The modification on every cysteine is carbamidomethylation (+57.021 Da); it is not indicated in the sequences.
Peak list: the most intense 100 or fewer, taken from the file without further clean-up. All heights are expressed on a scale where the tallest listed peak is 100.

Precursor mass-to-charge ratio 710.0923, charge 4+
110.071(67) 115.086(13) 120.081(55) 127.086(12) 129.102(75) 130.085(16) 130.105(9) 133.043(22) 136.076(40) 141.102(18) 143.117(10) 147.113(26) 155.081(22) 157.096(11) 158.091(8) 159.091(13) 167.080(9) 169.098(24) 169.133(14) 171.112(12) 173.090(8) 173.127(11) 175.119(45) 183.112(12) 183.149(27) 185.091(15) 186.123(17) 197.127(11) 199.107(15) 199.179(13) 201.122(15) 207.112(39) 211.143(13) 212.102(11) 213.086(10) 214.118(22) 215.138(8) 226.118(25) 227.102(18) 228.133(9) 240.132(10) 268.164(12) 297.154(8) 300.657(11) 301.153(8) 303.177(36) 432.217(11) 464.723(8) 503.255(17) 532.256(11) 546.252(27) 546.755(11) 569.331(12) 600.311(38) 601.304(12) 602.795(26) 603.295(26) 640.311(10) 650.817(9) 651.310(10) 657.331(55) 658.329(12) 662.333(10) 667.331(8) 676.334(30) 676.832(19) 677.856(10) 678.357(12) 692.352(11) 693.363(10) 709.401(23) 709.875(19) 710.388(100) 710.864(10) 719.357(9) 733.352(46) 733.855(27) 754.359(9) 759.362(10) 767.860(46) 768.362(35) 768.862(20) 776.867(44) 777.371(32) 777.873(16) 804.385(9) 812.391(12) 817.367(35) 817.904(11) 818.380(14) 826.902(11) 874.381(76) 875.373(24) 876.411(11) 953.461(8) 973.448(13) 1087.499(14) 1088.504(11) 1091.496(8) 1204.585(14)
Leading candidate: SFQGSHGRAYLFNSVVNVGCGPAEQR - 0.99
Error: -2.2 ppm | Intensity explained: 65% | Bonds covered: 16 of 25
Fragment matches: 110.07 = imm(H) | 120.08 = imm(F) | 127.09 = int. GP-CO | 129.10 = int. VG-CO | 130.11 = int. VG-CO iso1 | 133.04 = imm(C(cam)) | 136.08 = imm(Y) | 141.10 = int. PA-CO | 155.08 = int. GP | 157.10 = int. VG | 158.09 = y1-NH3+ | 169.10 = int. PA | 175.12 = y1+ | 186.12 = int. VN-CO | 207.11 = a2+ | 214.12 = int. VN | 226.12 = int. GPA | 300.66 = y5++ | 301.15 = int. NSV | 303.18 = y2+ | 432.22 = y3+ | 464.72 = b9++ | 503.26 = y4+ | 546.25 = b10++ | 546.76 = b10++ iso1 | 600.31 = y5+ | 602.80 = b11++ | 603.30 = b11++ iso1 | 640.31 = y6-NH3+ | 657.33 = y6+ | 658.33 = y6+ iso1 | 667.33 = b12-H2O++ | 676.33 = b12++ | 676.83 = b12++ iso1 | 733.35 = b13++ | 733.86 = b13++ iso1 | 767.86 = b14-H2O++ | 768.36 = b14-H2O++ iso1 | 768.86 = b14-H2O++ iso2 | 776.87 = b14++ | 777.37 = b14++ iso1 | 777.87 = b14++ iso2 | 817.37 = y7+ | 817.90 = b15-NH3++ | 874.38 = y8+ | 973.45 = y9+ | 1087.50 = y10+ | 1088.50 = y10+ iso1 | 1091.50 = b10+ | 1204.59 = b11+

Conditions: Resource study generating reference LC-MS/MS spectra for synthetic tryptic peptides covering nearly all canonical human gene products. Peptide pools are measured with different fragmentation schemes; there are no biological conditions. Sample details: run type: standard. Ion dissociation was performed by HCD. The sample consists of synthetic peptides.